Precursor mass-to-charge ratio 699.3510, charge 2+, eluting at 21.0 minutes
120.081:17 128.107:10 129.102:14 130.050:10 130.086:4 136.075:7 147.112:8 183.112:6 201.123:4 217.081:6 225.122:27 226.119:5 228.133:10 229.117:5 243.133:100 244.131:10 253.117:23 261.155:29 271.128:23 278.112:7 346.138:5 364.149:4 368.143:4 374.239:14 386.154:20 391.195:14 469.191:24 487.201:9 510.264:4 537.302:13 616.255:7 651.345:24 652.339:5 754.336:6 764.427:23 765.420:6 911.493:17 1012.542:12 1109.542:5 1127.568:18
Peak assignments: 147.112 -> y1 | 261.155 -> y2 | 374.239 -> y3 | 537.302 -> y4 | 651.345 -> y5 | 764.427 -> y6 | 911.493 -> y7 | 1012.542 -> y8 | 1127.568 -> y9 | 271.128 -> b2 | 386.154 -> b3 | 487.201 -> b4 | 129.102 -> y1-H2O | 130.086 -> y1-NH3 | 244.131 -> y2-NH3 | 253.117 -> b2-H2O | 368.143 -> b3-H2O | 469.191 -> b4-H2O | 616.255 -> b5-H2O | 130.050 -> a1 | 243.133 -> a2 | 201.123 -> internal LD-CO | 217.081 -> internal DT | 228.133 -> internal IN | 229.117 -> internal LD | 278.112 -> internal NY | 346.138 -> internal DTF-H2O | 364.149 -> internal DTF | 391.195 -> internal INY | 120.081 -> Imm-F | 136.075 -> Imm-Y
First choice: [+42.0106]-DLDTFINYINK
Probability: 85%
Modified residues: acetylation on the N-terminus
Monoisotopic mass: 1396.6874 Da
Precursor mass error: +0.0 ppm
Explained intensity: 87%
Bond coverage: 9 of 10
Source protein: Protein disulfide-isomerase 1 (pdi1, Q86IA3)
Measured neutral mass: 1396.687 Da
Stretches of unproven order: D1-L2

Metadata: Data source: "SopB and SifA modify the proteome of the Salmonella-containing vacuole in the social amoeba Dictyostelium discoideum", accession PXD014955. Species in the dataset: Dictyostelium discoideum and Salmonella enterica subsp. enterica serovar Typhimurium str. 14028S. Sample conditions: fraction: gel slice 7. Proteolytic enzyme: trypsin. Fragmentation: HCD; instrument: Q Exactive.